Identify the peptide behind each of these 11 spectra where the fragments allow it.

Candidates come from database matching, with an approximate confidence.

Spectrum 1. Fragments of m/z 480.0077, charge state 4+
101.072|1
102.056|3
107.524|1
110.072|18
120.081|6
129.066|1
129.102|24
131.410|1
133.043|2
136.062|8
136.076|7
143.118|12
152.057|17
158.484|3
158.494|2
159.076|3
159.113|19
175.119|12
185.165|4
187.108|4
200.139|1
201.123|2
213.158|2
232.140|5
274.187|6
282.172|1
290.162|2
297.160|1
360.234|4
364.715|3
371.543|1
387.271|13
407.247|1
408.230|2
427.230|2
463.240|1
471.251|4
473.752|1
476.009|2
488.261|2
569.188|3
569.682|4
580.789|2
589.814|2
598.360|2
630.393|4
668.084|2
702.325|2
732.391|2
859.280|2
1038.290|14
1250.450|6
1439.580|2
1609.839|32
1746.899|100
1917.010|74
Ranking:
  GLHFQRGEYAQDKLVR (99%)
Peaks accounted for:
1746.899 y(14)
1917.010 parent
1609.839 y(13)
110.072 immonium H
387.271 y(3)
175.119 y(1)
143.118 a(2)
136.076 immonium Y
120.081 immonium F
274.187 y(2)
630.393 y(5)
185.165 int. LV-CO
102.056 immonium E
488.261 y(12)+++
290.162 b(3)-H2O
589.814 y(10)++
213.158 int. LV
463.240 b(8)++
101.072 immonium Q

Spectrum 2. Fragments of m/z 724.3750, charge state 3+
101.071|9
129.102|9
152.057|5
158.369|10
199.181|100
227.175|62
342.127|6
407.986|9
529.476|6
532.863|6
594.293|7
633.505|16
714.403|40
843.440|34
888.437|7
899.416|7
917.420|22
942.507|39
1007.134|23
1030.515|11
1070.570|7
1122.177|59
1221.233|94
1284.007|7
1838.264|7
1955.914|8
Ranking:
  SDKASEGELLAQVEPEDLIK (90%)
Peaks accounted for:
714.403 y(6)
942.507 y(8)
843.440 y(7)
917.420 b(9)
1030.515 b(10)
101.071 immonium Q
129.102 y(1)-H2O
899.416 b(9)-H2O
1070.570 y(9)
342.127 int. PED

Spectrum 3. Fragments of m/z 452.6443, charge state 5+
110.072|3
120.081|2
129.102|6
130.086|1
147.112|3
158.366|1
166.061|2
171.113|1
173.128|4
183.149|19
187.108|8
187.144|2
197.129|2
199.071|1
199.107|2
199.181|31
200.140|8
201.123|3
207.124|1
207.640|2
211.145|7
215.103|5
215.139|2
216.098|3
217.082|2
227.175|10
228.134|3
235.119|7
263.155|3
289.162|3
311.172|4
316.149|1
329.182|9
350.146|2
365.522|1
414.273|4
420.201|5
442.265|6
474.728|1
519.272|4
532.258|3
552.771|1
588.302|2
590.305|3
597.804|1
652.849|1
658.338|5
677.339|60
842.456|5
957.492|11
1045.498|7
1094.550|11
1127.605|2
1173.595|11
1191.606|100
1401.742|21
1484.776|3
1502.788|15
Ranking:
  ITNITDVTPIPHNGC[Carbamidomethyl]RPPKK as its M+1 isotope (85%)
Peaks accounted for:
1173.595 y(10)-NH3
329.182 b(3)
129.102 y(1)-H2O
442.265 b(4)
658.338 b(6)
311.172 b(3)-H2O
414.273 a(4)
147.112 y(1)
1484.776 y(13)-NH3
110.072 immonium H
215.139 b(2)
197.129 b(2)-H2O
187.144 a(2)
130.086 y(1)-NH3

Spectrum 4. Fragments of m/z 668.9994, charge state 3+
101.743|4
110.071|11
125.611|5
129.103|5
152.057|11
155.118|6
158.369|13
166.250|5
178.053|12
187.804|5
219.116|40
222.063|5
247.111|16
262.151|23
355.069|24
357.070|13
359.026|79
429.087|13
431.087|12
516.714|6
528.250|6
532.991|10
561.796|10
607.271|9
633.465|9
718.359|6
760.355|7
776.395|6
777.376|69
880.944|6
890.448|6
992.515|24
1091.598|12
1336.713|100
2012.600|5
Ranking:
  TGNTDSLALQNIGLETDSR (90%)
Peaks accounted for:
777.376 y(7)
262.151 y(2)
607.271 y(5)
760.355 b(8)

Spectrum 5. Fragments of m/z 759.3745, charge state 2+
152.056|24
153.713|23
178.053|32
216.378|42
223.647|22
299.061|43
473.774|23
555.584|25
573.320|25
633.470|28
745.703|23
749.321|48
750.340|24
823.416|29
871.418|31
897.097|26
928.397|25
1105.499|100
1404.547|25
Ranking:
  ELGIGWIC[Carbamidomethyl]QQGEK (60%)
Peaks accounted for:
1105.499 y(9)
749.321 y(6)

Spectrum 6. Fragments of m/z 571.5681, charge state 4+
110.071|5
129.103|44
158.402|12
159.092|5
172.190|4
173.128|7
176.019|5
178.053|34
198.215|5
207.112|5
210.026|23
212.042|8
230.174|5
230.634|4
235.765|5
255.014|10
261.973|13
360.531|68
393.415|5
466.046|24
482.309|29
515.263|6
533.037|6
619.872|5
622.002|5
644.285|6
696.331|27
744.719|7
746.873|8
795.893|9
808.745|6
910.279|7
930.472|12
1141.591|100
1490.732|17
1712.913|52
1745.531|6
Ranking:
  KLTNM[Oxidation]RASGTDEAVVLVPPIR (60%)
Peaks accounted for:
482.309 y(4)
696.331 b(13)++
1490.732 b(14)

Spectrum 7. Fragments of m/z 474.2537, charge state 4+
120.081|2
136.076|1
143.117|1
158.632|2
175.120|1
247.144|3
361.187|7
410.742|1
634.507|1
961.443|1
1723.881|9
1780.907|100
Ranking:
  IGGDRFDEAIINYVRR (90%)
Peaks accounted for:
1780.907 y(15)
1723.881 y(14)
120.081 immonium F
136.076 immonium Y
961.443 b(9)
143.117 a(2)
175.120 y(1)
410.742 y(6)++

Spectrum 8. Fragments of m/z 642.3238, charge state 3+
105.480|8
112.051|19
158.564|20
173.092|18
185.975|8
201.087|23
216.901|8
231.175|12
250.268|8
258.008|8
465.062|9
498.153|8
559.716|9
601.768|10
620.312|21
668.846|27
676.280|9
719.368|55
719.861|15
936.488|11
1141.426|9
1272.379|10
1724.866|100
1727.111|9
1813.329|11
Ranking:
  AESTVTADSKLTSSDTRR (60%)
Peaks accounted for:
1724.866 y(16)
719.368 y(13)++
668.846 y(12)++
201.087 b(2)
173.092 a(2)

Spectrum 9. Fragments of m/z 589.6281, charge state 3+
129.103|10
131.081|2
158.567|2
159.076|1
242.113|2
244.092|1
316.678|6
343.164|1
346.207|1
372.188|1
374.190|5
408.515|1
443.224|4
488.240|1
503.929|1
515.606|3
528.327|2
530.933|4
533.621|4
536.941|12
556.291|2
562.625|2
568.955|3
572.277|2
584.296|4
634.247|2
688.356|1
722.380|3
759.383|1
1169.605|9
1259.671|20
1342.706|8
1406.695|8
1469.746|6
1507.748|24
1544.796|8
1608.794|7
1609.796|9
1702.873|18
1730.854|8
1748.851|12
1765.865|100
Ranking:
  GTTTM[Oxidation]GVKLDDATRER (90%)
Peaks accounted for:
1507.748 y(13)
1259.671 y(11)
536.941 y(14)+++
1609.796 y(14) M+1
1342.706 y(12)-CH4SO
1406.695 y(12)
1544.796 y(14)-CH4SO
1608.794 y(14)
316.678 y(5)++
374.190 y(6)++
131.081 a(2)
242.113 b(3)-H2O
159.076 b(2)
343.164 b(4)-H2O
488.240 y(8)++

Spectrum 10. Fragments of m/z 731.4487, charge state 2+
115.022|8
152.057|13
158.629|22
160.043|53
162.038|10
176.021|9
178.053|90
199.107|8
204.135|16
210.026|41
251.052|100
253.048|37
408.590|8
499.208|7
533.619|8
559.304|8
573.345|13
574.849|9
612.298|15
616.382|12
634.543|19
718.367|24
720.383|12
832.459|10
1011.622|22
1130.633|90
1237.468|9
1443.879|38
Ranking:
  VTIHTARPGIVIGK (90%)
Peaks accounted for:
1011.622 y(10)
204.135 y(2)
573.345 b(11)++
574.849 y(11)++

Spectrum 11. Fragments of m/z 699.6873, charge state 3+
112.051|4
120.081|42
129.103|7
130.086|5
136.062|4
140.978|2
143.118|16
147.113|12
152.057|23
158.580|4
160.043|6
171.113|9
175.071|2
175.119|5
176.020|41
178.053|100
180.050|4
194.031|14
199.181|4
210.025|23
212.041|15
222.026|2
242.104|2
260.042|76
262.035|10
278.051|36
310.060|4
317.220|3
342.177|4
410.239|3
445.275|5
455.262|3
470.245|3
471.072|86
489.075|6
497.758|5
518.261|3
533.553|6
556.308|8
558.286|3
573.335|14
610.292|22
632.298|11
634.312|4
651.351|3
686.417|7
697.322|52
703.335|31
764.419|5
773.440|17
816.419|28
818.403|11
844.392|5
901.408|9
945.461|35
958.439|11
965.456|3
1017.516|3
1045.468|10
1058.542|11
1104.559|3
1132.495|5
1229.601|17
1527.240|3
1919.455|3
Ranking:
  ILEHASINDSDESLQQAVK (99%)
Peaks accounted for:
697.322 b(13)-H2O++
610.292 y(11)++
773.440 y(7)
573.335 y(5)
147.113 y(1)
556.308 y(5)-NH3
129.103 y(1)-H2O
686.417 y(6)
130.086 y(1)-NH3
764.419 b(7)
445.275 y(4)
199.181 a(2)
1017.516 y(9)
1104.559 y(10)
651.351 b(6)
317.220 y(3)

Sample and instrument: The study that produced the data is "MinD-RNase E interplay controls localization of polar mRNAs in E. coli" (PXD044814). Organism of origin: Escherichia coli. The proteins underwent trypsin digestion. Analysis was carried out on Q Exactive Plus. Charge deconvolution was applied to those fragments whose charge was readable.